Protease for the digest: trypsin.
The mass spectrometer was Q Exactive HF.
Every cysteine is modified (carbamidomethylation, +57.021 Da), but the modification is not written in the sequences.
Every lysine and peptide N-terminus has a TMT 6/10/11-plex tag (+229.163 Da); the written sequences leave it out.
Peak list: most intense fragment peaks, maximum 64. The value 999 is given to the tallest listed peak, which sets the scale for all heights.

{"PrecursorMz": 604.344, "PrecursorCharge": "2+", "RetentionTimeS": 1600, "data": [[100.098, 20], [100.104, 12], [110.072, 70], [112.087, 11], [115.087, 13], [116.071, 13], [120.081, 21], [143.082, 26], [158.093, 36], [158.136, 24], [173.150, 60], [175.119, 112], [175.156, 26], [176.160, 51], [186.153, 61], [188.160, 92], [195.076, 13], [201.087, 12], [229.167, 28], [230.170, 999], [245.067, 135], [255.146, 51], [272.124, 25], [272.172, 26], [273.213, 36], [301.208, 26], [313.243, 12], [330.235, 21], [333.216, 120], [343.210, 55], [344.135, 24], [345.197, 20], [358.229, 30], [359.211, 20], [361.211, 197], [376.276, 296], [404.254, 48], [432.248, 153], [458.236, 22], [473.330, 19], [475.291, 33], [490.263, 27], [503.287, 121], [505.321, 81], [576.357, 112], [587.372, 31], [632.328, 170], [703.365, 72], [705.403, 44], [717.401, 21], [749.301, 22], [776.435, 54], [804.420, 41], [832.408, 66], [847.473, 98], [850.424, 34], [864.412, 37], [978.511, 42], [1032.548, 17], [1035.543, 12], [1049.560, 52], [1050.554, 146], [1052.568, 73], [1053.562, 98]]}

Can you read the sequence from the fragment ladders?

The uncharged mass of the precursor at m/z 604.344 (2+) is 1206.673 Da.

Starting from water plus a proton (19.018), the y series reads from the C-terminus:
y1 376.276: +357.258 = K(+229.16)
y2 505.321: +129.045 = tentatively E
y3 576.357: +71.036 = A
y4 705.403: +129.046 = E
y5 776.435: +71.032 = A
y6 847.473: +71.038 = A
Difference between MH+ and the last y ion: 360.21 = M with the terminal +229.16

Start at 1.007 (a proton) and follow the b series from the N-terminus:
b1 361.211: +360.204 = M with the terminal +229.16
b2 432.248: +71.037 = A
b3 503.287: +71.039 = A
b4 632.328: +129.041 = E
b5 703.365: +71.037 = A
b6 832.408: +129.043 = tentatively E
From the last b ion up to MH+ less water: 357.26 = K(+229.16)

Partial sequence: MAAEA(129.043 Da)K.

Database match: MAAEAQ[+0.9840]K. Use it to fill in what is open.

Q[+0.9840] accounts for the 129.043 gap (calc. 129.043).
The peptide's calculated mass is 1206.668 Da.

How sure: confident, 99%
Peak annotations: tag ion = 230.170; int AAE = 272.124; a1+ = 333.216; b1+ = 361.211; y1+ = 376.276; a2+ = 404.254; b2+ = 432.248; a3+ = 475.291; b3+ = 503.287; y2+ = 505.321; y3+ = 576.357; b4+ = 632.328; b5+ = 703.365; y4+ = 705.403; y5+ = 776.435; b6+ = 832.408; y6+ = 847.473